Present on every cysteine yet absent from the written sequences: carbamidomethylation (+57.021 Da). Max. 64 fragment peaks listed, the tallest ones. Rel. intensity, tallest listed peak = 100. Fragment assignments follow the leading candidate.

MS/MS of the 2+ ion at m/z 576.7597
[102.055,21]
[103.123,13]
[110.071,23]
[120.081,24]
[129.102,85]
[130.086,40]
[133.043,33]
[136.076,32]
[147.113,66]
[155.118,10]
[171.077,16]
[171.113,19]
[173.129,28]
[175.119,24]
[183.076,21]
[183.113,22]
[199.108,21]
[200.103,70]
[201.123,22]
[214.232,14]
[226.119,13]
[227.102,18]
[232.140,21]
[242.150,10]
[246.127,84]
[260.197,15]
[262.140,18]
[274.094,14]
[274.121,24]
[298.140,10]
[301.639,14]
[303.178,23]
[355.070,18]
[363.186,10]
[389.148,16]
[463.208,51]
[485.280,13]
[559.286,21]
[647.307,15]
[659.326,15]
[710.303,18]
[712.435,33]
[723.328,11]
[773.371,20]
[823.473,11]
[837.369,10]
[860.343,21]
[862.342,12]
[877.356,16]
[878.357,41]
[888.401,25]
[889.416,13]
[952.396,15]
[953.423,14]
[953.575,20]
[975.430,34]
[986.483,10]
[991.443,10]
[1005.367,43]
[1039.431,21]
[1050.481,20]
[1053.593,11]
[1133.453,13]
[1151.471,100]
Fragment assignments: 175.119 y1, 232.140 y2, 303.178 y3, 463.208 y4, 723.328 y6, 837.369 y7, 952.396 y8, 1039.431 y9, 201.123 b2, 659.326 y6-64, 773.371 y7-64, 888.401 y8-64, 975.430 y9-64, 183.113 b2-18, 298.140 b3-18, 173.129 a2, 133.043 imm C(cam)
Hits: {"LSDNM[Oxidation]LCAGR": "confident"}
Calculated mass: 1151.5063 Da | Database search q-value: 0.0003 | Order not fixed by the main ion series: M5-L6

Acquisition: The origin of the sample is Xenopus laevis. The sample: material: calvaria bone (frontoparietal); time: stage NF60 (metamorphic tadpole). The peptides come from proteins digested with trypsin. Spectrometer: Q Exactive HF-X. Fragments with a clear isotope pattern were recalculated as singly charged ions.